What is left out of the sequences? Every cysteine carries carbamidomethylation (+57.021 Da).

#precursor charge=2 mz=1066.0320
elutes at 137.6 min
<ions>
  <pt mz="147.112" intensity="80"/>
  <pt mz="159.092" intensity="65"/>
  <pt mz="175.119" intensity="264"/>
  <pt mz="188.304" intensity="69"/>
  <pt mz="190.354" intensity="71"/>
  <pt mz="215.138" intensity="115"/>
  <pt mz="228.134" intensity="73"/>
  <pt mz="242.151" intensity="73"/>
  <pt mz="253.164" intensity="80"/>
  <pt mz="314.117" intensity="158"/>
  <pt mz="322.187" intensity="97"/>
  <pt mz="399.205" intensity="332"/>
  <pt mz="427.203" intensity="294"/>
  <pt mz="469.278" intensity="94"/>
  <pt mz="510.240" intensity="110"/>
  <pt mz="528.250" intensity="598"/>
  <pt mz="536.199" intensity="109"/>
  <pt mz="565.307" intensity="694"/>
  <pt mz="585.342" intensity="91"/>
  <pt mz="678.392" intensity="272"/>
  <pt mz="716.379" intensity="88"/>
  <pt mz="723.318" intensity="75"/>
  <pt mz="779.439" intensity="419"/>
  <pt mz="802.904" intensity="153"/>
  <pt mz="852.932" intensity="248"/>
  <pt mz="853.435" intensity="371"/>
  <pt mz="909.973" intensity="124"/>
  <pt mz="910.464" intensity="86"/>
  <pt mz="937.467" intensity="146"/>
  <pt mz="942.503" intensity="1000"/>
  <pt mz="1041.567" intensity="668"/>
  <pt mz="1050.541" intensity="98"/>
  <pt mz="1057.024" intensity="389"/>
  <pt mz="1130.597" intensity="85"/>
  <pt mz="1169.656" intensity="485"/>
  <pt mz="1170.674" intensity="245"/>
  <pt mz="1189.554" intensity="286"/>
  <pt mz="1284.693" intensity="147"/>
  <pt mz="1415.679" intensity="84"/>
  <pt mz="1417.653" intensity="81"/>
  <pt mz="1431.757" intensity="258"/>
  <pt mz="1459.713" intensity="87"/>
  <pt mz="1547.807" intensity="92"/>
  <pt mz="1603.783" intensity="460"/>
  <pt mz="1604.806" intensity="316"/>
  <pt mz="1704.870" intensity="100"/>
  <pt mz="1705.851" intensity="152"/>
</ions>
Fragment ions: 175.119 y1, 322.187 y2, 565.307 y5, 678.392 y6, 779.439 y7, 942.503 y8, 1041.567 y9, 1169.656 y10, 585.342 y10^2, 1284.693 y11, 1431.757 y12, 716.379 y12^2, 1704.870 y15, 852.932 y15^2, 314.117 b3, 427.203 b4, 528.250 b5, 1189.554 b11, 510.240 b5-H2O, 399.205 a4, 1057.024 precursor-H2O^2, 215.138 internal-LT, 853.435 y15^2 isotope
Rank 1: (pyro)-QMALTGDFDKVYTIGSVFR [99%]
PTMs: cyclisation to pyroglutamate on the N-terminus; Formula: C97H147N23O29S; Precursor error: +1.8 ppm; Intensity explained: 71%; Source protein: Aspartate--tRNA ligase, cytoplasmic (NEMVEDRAFT_v1g205625, A7S265); Position in protein: 260-278; Neutral mass: 2130.049 Da; Stretches of unproven order: Q1-A3, G6-D7, G15-V17

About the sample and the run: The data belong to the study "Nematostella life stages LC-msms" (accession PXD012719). Derived from Nematostella vectensis. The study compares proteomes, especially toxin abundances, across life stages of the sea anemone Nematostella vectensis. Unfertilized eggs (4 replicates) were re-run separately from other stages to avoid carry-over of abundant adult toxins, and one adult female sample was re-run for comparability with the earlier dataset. The enzyme used for digestion was trypsin. Spectra from Q Exactive, fragmentation method HCD.